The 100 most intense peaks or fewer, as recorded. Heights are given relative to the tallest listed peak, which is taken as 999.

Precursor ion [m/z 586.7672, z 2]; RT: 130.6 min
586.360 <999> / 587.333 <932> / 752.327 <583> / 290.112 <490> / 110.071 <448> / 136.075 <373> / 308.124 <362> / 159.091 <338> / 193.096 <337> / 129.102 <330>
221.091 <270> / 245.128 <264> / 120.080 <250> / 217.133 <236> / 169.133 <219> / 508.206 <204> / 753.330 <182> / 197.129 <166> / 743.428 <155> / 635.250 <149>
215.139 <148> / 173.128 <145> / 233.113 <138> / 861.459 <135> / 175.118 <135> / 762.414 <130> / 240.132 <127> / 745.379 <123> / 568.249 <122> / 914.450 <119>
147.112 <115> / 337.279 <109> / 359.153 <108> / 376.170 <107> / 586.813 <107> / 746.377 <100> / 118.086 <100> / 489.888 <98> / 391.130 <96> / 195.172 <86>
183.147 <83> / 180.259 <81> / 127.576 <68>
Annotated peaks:
118.09 y1 +V
233.11 y2 +D
508.21 y5 +MGS
752.33 y7 +PF
221.09 b2 +GY
308.12 b3 +S
359.15 y4-H2O
290.11 b3-H2O
193.10 a2
217.13 PF-CO internal
245.13 PF internal
376.17 PFM internal
391.13 MGSD internal
635.25 PFMGSD internal
120.08 imm. F
136.08 imm. Y
753.33 y7 13C
ID: GYSIPFMGSDV [secure, 99%]
Mods: none | Calculated mass: 1171.5220 Da | Precursor mass error: -1.8 ppm | Share of listed intensity explained: 43% | Protein match: Saccharopine dehydrogenase-like oxidoreductase (SCCPDH, Q8NBX0) | Organism: Homo sapiens | Termini: one end was not made by the enzyme

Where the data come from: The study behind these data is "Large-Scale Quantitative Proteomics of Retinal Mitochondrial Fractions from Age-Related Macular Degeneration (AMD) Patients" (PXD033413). The origin of the sample is Homo sapiens. The digestion used trypsin. Mass spectrometer used: Orbitrap Fusion Lumos.